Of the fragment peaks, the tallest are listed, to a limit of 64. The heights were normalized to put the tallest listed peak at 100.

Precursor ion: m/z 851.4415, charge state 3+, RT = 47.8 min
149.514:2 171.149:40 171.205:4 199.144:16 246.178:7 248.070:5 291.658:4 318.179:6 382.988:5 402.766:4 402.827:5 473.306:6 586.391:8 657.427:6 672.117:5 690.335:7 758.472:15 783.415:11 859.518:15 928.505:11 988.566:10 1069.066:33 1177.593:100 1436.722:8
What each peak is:
ion	m/z
a2	171.149
b2	199.144
y2	246.178
int(C[Carbamidomethyl]S)	248.070
y4	473.306
y5	586.391
y6	657.427
y7	758.472
y8	859.518
y9	988.566
y19++	1069.066
y21++	1177.593
y13	1436.722
Best candidate: VVGC[Carbamidomethyl]SC[Carbamidomethyl]LVIKDFGEETTALNIVK
Est. probability: 0.90
PTMs: carbamidomethylation on C4 and carbamidomethylation on C6
Theoretical neutral mass: 2551.3026 Da
Precursor mass error: +0.0 ppm
Cleavages seen: 10 of 22
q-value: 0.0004
Organism: Arabidopsis thaliana
Measured neutral mass: 2551.303 Da

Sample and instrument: The sample was prepared from Arabidopsis thaliana. The proteins were cleaved with trypsin.